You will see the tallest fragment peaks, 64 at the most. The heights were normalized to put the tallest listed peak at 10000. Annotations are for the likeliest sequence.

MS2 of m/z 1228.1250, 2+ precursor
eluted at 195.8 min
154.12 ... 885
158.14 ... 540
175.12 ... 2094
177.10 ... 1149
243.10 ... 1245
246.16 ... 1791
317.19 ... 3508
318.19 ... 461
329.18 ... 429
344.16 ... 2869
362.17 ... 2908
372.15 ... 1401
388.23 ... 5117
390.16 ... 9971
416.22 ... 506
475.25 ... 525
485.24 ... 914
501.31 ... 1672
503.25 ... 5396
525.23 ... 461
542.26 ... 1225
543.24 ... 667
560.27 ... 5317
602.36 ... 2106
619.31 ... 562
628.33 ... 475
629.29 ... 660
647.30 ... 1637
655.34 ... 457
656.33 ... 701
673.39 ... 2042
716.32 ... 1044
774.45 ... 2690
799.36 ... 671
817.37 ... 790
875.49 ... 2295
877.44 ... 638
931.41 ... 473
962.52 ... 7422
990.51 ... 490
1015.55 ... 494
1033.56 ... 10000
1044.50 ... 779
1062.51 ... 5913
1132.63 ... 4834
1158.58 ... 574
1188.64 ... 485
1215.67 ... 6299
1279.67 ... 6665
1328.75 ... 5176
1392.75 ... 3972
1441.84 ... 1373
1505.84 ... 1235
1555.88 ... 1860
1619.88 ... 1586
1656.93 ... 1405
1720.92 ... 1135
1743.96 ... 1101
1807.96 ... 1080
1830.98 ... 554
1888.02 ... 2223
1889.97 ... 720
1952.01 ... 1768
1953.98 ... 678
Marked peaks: 175.12 (y1); 246.16 (y2); 317.19 (y3); 329.18 (int TNL); 388.23 (y4); 416.22 (int STNL); 501.31 (y5); 602.36 (y6); 673.39 (y7); 774.45 (y8); 875.49 (y9); 962.52 (y10); 1015.55 (y11-H2O); 1033.56 (y11); 1132.63 (y12); 1158.58 (b12-H2O); 1215.67 (y13-CH4SO); 1279.67 (y13); 1328.75 (y14-CH4SO); 1392.75 (y14); 1441.84 (y15-CH4SO); 1505.84 (y15); 1555.88 (y16-CH4SO); 1619.88 (y16); 1656.93 (y17-CH4SO); 1720.92 (y17); 1743.96 (y18-CH4SO); 1807.96 (y18); 1830.98 (y19-CH4SO); 1888.02 (y20-CH4SO); 1952.01 (y20)
First choice: ADGFIGSSTNLIM[Oxidation]VASTTATLAAAR
Chance of being right: 0.99
Mods: oxidation on M13; Elemental formula: C104H175N29O37S; Error: -2.8 ppm; Bond coverage: 19 of 24; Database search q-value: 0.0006; Protein match: Photosystem I reaction center subunit psaK, chloroplastic (PSAK, P14225); Position in protein: 26-50; Taxon: Chlamydomonas reinhardtii; Order taken from the database: A1-I5, G6-S7

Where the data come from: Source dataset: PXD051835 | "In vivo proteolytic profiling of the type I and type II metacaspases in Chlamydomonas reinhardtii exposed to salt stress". The sample was taken from Chlamydomonas reinhardtii. Sample details: material: cells; extract: N-terminal peptides enriched by strong cation exchange; mix: wild type (light label) and metacaspase mutant (heavy label). Protease: trypsin. The measurements used Q Exactive HF as the mass spectrometer and HCD for fragmentation.